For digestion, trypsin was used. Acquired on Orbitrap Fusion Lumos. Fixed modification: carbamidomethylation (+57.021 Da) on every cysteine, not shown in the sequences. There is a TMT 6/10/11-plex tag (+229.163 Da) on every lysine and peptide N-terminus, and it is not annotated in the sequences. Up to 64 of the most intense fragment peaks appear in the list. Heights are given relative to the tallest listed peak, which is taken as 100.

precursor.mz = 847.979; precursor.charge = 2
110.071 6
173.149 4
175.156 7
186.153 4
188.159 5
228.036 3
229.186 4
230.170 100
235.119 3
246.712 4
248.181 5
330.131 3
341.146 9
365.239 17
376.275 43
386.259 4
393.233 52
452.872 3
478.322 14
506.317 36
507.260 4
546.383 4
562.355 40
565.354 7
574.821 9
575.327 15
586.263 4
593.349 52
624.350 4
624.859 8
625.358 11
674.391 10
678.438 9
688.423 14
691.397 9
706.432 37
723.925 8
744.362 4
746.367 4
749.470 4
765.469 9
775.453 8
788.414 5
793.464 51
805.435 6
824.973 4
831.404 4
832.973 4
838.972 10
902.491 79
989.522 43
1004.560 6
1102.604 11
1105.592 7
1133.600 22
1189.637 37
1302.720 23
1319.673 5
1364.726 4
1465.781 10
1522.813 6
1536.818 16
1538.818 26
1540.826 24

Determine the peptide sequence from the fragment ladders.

The 2+ precursor at m/z 847.979 corresponds to a neutral mass of 1693.943 Da.

Starting from water plus a proton (19.018), the y series reads from the C-terminus:
y1 376.275: +357.257 = K(+229.16)
y2 562.355: +186.080 = W
y3 691.397: +129.042 = E
y4 805.435: +114.038 = N
y5 902.491: +97.056 = P
y6 989.522: +87.031 = S
y7 1102.604: +113.082 = L/I
y8 1189.637: +87.033 = S
y9 1302.720: +113.083 = L/I
From the last y ion to the intact peptide (MH+): 392.23 = Y with the terminal +229.16

b ions: N-terminus first, starting mass one proton (1.007):
b1 393.233: +392.226 = Y with the terminal +229.16
b2 506.317: +113.084 = L/I
b3 593.349: +87.032 = S
b4 706.432: +113.083 = L/I
b5 793.464: +87.032 = S
b7 1004.560: +211.096 = a gap that may be N + P (this step gives no order)
b8 1133.600: +129.040 = E
b9 1319.673: +186.073 = W
The whole peptide (MH+ - H2O) lies 357.27 above the last b ion, matching K(+229.16)

The sequence assigned to this spectrum is YLSLSPNEWK, and its computed mass is 1693.945 Da. Note that the steps do not separate L from I.

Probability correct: 99%
What each peak is:
230.17  intact tag
341.15  internal PNE
365.24  a1
376.28  y1
393.23  b1
478.32  a2
506.32  b2
562.36  y2
565.35  a3
593.35  b3
678.44  a4
688.42  b4-H2O
691.40  y3
706.43  b4
765.47  a5
775.45  b5-H2O
788.41  y4-NH3
793.46  b5
805.44  y4
838.97  prec-H2O^2+
902.49  y5
989.52  y6
1004.56  b7
1102.60  y7
1133.60  b8
1189.64  y8
1302.72  y9
1319.67  b9